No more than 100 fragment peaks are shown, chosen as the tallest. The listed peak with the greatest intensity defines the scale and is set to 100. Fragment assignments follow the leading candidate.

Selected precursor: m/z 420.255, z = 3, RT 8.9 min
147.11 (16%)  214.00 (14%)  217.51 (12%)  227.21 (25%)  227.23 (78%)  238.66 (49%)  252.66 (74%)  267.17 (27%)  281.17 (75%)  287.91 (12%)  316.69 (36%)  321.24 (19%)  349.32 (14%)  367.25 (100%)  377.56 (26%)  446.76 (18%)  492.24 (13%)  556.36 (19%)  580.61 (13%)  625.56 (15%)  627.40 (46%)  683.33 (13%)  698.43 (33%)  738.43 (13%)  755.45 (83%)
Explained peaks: y1 +K 147.11 | y5 556.36 | y6 +A 627.40 | y7 +A 698.43 | y8 +G 755.45 | y9^2 +H 446.76 | b3 +RPI 367.25 | b4^2 +H 252.66 | b5^2 +G 281.17 | b6^2 +A 316.69 | y8-NH3 738.43
Peptide matches: {"RPIHGAAGRPVK": "99%"}
Monoisotopic mass: 1257.7418 Da | Intensity explained: 61% | Backbone bonds with an ion: 6 of 11 | Protein's organism: Danio rerio | Measured neutral mass: 1257.743 Da | Residues whose order the peaks leave open: R1-I3, G8-V11

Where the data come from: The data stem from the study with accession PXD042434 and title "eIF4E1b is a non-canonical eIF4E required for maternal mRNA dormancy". Sample origin: Danio rerio. Digestion of the proteins employed trypsin. Fragmented by HCD.